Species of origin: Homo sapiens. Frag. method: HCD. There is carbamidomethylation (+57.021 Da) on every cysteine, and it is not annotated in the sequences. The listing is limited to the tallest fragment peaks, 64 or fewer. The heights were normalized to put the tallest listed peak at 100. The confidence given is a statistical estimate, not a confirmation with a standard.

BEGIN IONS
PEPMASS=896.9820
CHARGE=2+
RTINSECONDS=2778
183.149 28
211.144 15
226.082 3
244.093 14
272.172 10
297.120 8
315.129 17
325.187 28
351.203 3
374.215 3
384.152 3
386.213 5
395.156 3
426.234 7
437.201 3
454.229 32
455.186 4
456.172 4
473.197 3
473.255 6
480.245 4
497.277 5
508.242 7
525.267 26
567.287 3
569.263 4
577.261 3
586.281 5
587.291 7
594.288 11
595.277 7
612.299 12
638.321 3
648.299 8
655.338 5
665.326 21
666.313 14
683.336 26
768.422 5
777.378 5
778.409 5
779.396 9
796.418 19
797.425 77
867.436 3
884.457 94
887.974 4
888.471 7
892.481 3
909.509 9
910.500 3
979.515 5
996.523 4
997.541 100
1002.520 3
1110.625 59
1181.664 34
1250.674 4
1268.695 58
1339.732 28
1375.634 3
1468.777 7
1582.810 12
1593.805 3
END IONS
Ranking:
1) PINEASAILSPLNSNPR: secure
Chemical formula: C77H129N23O26
Mass error: +0.9 ppm
Protein: H2.0-like homeobox protein (HLX, Q14774)
Neutral mass: 1791.949 Da
Peaks accounted for:
a2+	183.149
b2+	211.144
internal-NE-H2O	226.082
internal-NE	244.093
y2+	272.172
internal-NEA-H2O	297.120
internal-NEA	315.129
b3+	325.187
y3+	386.213
a4+	426.234
b4-NH3+	437.201
b4+	454.229
b5-NH3+	508.242
b5+	525.267
y5+	587.291
b6-H2O+	594.288
b6-NH3+	595.277
b6+	612.299
a7+	655.338
b7-H2O+	665.326
b7-NH3+	666.313
b7+	683.336
a8+	768.422
b8-H2O+	778.409
b8-NH3+	779.396
b8+	796.418
y7+	797.425
y8-NH3+	867.436
y8+	884.457
precursor-H2O++	887.974
precursor-NH3++	888.471
b9-NH3+	892.481
b9+	909.509
b10-NH3+	979.515
y9+	997.541
y10+	1110.625
y11+	1181.664
y12-H2O+	1250.674
y12+	1268.695
y13+	1339.732
y14+	1468.777
y15+	1582.810